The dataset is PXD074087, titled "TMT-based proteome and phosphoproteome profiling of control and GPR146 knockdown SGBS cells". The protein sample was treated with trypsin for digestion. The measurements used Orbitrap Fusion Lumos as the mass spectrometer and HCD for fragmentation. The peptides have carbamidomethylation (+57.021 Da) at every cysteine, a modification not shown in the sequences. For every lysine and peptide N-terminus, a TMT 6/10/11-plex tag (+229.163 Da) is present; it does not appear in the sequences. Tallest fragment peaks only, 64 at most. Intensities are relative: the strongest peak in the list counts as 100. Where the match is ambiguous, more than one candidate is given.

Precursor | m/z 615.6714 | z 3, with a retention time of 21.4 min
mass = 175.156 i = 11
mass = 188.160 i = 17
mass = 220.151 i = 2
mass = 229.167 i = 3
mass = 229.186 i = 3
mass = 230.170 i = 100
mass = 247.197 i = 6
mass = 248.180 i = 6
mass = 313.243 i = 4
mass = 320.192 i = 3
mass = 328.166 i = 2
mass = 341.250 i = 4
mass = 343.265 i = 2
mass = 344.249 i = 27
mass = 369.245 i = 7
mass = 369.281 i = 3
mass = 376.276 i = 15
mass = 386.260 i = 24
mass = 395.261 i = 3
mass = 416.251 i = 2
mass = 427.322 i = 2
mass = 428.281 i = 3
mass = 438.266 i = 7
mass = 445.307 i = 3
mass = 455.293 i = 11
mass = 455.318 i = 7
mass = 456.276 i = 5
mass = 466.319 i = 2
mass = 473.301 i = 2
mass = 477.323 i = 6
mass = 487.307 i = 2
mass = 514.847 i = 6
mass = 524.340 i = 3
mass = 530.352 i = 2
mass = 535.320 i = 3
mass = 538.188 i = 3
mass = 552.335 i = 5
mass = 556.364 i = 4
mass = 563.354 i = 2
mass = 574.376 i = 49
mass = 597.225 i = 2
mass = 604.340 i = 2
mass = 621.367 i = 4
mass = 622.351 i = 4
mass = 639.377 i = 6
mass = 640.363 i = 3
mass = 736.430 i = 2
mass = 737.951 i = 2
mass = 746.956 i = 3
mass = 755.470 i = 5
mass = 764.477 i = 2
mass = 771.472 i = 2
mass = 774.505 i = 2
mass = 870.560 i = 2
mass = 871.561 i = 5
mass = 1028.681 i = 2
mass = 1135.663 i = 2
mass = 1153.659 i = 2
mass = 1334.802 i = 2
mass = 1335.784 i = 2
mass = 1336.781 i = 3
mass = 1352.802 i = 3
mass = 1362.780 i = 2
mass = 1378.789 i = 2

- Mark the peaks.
  y1+ at 376.276; y2+ at 477.323; y3+ at 574.376; y4++ at 466.319; y5+ at 1028.681; y5++ at 514.847; y3-H2O+ at 556.364; b2-H3PO4+ at 455.293; cleaved tag at 230.170

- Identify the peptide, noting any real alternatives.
  RS(ph)PS(ph)PKPTK
Confidence: 98%